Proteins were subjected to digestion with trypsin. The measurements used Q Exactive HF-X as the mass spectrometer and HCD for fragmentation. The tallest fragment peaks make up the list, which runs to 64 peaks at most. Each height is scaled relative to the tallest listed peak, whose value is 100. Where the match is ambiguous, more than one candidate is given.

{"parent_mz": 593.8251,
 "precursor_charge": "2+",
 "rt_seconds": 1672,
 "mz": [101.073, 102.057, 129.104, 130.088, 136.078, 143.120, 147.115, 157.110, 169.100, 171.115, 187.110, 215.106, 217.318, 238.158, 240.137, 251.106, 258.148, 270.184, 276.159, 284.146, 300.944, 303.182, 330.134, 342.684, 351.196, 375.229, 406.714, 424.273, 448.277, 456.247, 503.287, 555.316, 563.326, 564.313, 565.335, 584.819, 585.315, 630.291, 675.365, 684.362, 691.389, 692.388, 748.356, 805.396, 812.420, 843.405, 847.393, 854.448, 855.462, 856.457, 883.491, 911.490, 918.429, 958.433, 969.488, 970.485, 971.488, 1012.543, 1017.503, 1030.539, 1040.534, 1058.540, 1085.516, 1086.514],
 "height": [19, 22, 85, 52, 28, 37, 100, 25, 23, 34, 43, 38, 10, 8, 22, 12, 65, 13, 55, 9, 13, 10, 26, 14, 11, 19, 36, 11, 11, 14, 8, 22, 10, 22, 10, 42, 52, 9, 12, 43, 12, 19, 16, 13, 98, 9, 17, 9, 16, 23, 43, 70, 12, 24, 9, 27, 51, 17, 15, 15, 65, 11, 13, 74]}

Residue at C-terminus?
The residue is lysine (K).

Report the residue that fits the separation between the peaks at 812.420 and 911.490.
Gap 99.070: valine (V), residue mass 99.068.

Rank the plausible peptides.
RPVAMEQVEK, 0.99

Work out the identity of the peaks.
147.12 = y(1) +K | 276.16 = y(2) +E | 375.23 = y(3) +V | 503.29 = y(4) +Q | 1030.54 = y(9) | 424.27 = b(4) | 555.32 = b(5) +M | 684.36 = b(6) +E | 342.68 = b(6)++ | 812.42 = b(7) +Q | 406.71 = b(7)++ | 911.49 = b(8) +V | 456.25 = b(8)++ | 1040.53 = b(9) +E | 129.10 = y(1)-H2O | 130.09 = y(1)-NH3 | 258.15 = y(2)-H2O | 883.49 = a(8) | 1012.54 = a(9) | 584.82 = p-H2O++ | 585.32 = p-NH3++ | 143.12 = VA-CO internal | 171.12 = VA internal | 101.07 = imm Q | 102.06 = imm E

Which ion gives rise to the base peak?
m/z: 147.115 | Ion: y(1) | Description: the last residue (K), charge 1+

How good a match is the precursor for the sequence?
m/z calculated: 593.8161. Resulting error: +15.2 ppm.

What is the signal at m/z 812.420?
At m/z 812.420 the ion is b(7), which denotes the first 7 residues (RPVAMEQ), charge 1+.

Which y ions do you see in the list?
y1, y2, y3, y4 and y9.